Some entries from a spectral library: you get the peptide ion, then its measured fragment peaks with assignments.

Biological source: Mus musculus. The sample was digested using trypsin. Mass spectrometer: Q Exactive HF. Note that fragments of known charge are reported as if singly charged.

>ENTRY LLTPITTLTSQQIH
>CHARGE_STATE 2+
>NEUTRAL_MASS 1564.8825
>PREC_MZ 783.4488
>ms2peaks
110.071;426 <Imm-H>
120.081;708
129.066;274
130.086;164
133.085;414
136.076;1000
147.113;286
156.077;751 <y1>
159.091;276
160.042;151
173.128;307
175.119;175
178.053;986
183.149;912
187.144;202
197.129;211
199.109;170
199.181;787 <a2>
201.124;155
210.025;478
211.144;337
215.139;341
227.175;769 <b2>
230.114;275
240.098;358
260.041;220
269.161;189 <y2>
283.140;156
294.182;314 <LTP-H2O internal>
312.191;270 <LTP internal>
328.221;160 <b3>
381.251;205
395.230;188
558.284;154
612.308;250 <y5>
713.359;198 <y6>
826.448;265 <y7>
927.490;227 <y8>
1028.539;660 <y9>
1521.619;151
$$$$
Certainty: high, 99%

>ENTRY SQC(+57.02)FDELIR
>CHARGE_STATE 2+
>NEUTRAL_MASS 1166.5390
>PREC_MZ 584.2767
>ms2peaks
84.044;123 <Imm-E-H2O>
84.080;117
85.010;226
86.096;692 <Imm-L/I>
92.016;183
103.021;129
105.066;1000
110.071;207
114.127;165
120.080;718 <Imm-F>
129.102;148
133.043;292 <Imm-C(cam)>
133.085;114
134.993;149
136.075;248
159.112;121
160.042;115
164.033;118
175.118;439 <y1>
176.019;127
178.052;754
181.060;361
191.117;161
198.086;122 <b2-H2O>
199.071;137 <b2-NH3>
201.086;233
210.024;525
216.097;645 <b2>
219.112;232
247.143;134
277.116;150
280.111;158
290.147;259
401.286;163 <y3>
530.328;406 <y4>
645.355;451 <y5>
730.353;150
792.422;304 <y6>
807.395;411
952.452;603 <y7>
$$$$
Certainty: high, 99%

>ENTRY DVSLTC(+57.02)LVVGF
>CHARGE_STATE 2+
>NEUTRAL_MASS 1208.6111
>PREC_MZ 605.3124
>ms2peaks
86.096;270 <Imm-L/I>
87.044;176
89.054;41
89.059;592
120.080;884 <Imm-F>
127.086;44
133.042;51 <Imm-C(cam)>
133.086;326
136.076;45
155.069;49
157.097;88 <VG internal>
166.086;1000 <y1>
169.096;42
171.148;111 <VV-CO internal>
173.129;51 <SL-CO internal>
177.100;336
187.107;617 <a2>
199.143;84 <VV internal>
201.122;67 <SL internal>
205.096;43 <y2-H2O>
215.102;169 <b2>
223.107;719 <y2>
246.126;81 <C(+57.02)L-CO internal>
262.085;61 <TC(+57.02) internal>
264.986;60
274.121;111 <C(+57.02)L internal>
282.180;43
284.123;133 <b3-H2O>
284.159;92 <SLT-H2O internal>
302.133;75 <b3>
302.168;47 <SLT internal>
322.174;96 <y3>
373.189;103 <C(+57.02)LV internal>
375.171;144 <LTC(+57.02) internal>
397.207;81 <b4-H2O>
444.191;65
466.265;44
557.274;49
656.343;66
1208.621;145
$$$$
Certainty: high, 99%

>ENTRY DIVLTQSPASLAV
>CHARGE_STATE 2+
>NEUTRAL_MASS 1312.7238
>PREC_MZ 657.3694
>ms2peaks
101.071;176 <Imm-Q>
102.055;96
110.071;86
118.086;128 <y1>
120.080;1000
129.102;231
130.087;94
136.076;125
147.112;108
157.133;124
159.091;76
166.086;95
173.128;98
175.119;84
178.052;152
185.128;296
185.164;178
189.123;125 <y2>
191.117;449
200.139;154
201.087;98
201.123;520 <a2>
210.025;167
213.159;100
215.139;103
219.112;385
229.118;466 <b2>
229.154;474
233.164;75
249.121;164
277.117;128
298.212;380
313.187;73
328.186;235 <b3>
605.310;109
757.401;90 <b7>
854.447;271 <b8>
866.459;98
873.483;76
1001.529;75
$$$$
Certainty: high, 99%

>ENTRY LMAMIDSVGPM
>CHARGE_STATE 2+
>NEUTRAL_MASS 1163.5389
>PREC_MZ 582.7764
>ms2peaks
85.010;82
86.096;438 <Imm-L/I>
87.044;122
89.059;470
92.016;72
101.071;82
104.052;134 <Imm-M>
111.044;87
120.081;607
127.086;403
133.086;284
136.075;63
155.070;70
155.081;434
166.086;346
167.055;59
169.133;368
177.112;69
178.053;343
179.037;171
185.165;60
187.108;116
199.108;109
203.085;119
210.024;180
211.008;72
217.137;331 <a2>
245.131;304 <b2>
247.110;1000 <y2>
267.133;104
277.115;63
284.123;69
287.146;68
301.140;88
302.144;260
304.130;308 <y3>
316.168;342 <b3>
334.124;79 <MAM internal>
360.157;67 <MID internal>
490.233;86 <y5>
$$$$
Certainty: high, 99%